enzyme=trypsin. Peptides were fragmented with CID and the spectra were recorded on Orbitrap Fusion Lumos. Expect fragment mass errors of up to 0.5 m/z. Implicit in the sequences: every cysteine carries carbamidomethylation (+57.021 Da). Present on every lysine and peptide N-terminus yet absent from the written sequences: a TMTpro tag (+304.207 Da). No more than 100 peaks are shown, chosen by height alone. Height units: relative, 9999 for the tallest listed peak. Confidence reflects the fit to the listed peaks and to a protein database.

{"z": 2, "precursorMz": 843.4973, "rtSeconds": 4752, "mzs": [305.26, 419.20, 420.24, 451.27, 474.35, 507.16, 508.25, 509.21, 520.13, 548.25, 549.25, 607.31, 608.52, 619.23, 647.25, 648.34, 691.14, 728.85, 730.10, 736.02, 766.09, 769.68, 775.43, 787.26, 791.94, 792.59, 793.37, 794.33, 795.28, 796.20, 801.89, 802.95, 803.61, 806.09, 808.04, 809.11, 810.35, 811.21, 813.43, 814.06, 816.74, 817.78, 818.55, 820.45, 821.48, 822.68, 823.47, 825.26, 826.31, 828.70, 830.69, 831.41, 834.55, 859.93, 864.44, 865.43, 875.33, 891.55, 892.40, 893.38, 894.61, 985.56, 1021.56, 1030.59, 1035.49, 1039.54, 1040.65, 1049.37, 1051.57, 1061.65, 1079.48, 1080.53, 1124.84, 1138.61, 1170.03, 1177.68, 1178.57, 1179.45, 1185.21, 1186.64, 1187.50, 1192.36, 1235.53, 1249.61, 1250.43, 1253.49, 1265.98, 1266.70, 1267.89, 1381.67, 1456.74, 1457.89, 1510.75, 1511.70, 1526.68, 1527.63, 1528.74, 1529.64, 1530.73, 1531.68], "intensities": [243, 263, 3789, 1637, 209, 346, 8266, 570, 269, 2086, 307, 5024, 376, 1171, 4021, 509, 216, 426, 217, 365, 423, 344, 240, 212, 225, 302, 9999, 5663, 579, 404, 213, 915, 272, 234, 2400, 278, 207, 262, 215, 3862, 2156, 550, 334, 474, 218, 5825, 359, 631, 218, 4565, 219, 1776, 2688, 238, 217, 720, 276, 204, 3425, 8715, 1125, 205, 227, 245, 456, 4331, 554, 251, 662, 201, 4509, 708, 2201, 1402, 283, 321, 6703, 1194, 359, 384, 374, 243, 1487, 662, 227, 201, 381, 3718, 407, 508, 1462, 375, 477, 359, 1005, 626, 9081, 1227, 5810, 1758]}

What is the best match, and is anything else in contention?
DQVFVWVGK, almost certain, 99%

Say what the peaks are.
451.27 → y1 +K
508.25 → y2 +G
607.31 → y3 +V
793.37 → y4 +W
892.40 → y5 +V
1039.54 → y6 +F
1138.61 → y7 +V
1266.70 → y8 +Q
420.24 → b1 +D
548.25 → b2 +Q
647.25 → b3 +V
893.38 → b5 +FV
1079.48 → b6 +W
1178.57 → b7 +V
1235.53 → b8 +G
775.43 → y4-18
1021.56 → y6-18
1249.61 → y8-17
619.23 → a3
865.43 → a5
834.55 → precursor-18^2+
509.21 → y2 13C
549.25 → b2 13C
648.34 → b3 13C
1040.65 → y6 13C
1080.53 → b6 13C
1179.45 → b7 13C
1250.43 → y8-17 13C
1267.89 → y8 13C

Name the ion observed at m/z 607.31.
m/z 607.31 is labelled y3, which refers to the last 3 residues (VGK), charge 1+.

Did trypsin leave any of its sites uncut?
There are none.

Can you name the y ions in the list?
y1, y2, y3, y4, y5, y6, y7 and y8.

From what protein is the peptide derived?
Gelsolin (GSN, P06396), residues 705 to 713 (not unique: other genes encoding it, 1).